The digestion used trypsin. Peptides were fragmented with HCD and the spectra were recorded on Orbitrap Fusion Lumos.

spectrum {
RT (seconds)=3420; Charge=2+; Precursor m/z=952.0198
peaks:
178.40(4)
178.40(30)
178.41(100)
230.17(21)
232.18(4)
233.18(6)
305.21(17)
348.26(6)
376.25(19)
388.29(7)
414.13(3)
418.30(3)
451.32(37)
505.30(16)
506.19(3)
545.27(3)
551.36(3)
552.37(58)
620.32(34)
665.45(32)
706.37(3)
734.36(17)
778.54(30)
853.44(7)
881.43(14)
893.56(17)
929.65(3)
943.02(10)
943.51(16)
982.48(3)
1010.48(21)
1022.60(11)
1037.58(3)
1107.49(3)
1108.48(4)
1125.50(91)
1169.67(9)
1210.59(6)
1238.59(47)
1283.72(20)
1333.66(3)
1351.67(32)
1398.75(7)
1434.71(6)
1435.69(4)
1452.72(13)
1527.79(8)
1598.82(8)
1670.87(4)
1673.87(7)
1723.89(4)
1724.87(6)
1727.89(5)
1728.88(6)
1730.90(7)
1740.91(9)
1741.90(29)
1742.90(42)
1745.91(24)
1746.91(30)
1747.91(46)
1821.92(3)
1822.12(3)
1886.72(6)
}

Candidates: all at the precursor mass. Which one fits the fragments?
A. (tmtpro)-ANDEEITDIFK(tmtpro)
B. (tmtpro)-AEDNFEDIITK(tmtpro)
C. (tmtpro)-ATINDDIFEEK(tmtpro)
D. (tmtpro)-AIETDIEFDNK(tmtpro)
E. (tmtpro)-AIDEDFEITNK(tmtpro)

It is B, (tmtpro)-AEDNFEDIITK(tmtpro).

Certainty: 99%
Annotated peaks: {"305.21": "tag ion", "348.26": "a1", "376.25": "b1", "451.32": "y1", "505.30": "b2", "506.19": "int(EDNF)", "552.37": "y2", "620.32": "b3", "665.45": "y3", "706.37": "a4", "734.36": "b4", "778.54": "y4", "853.44": "a5", "881.43": "b5", "893.56": "y5", "943.02": "parent-18(2+)", "943.51": "parent-17(2+)", "982.48": "a6", "1010.48": "b6", "1022.60": "y6", "1107.49": "b7-18", "1108.48": "b7-17", "1125.50": "b7", "1169.67": "y7", "1210.59": "a8", "1238.59": "b8", "1283.72": "y8", "1333.66": "b9-18", "1351.67": "b9", "1398.75": "y9", "1434.71": "b10-18", "1435.69": "b10-17", "1452.72": "b10", "1527.79": "y10"}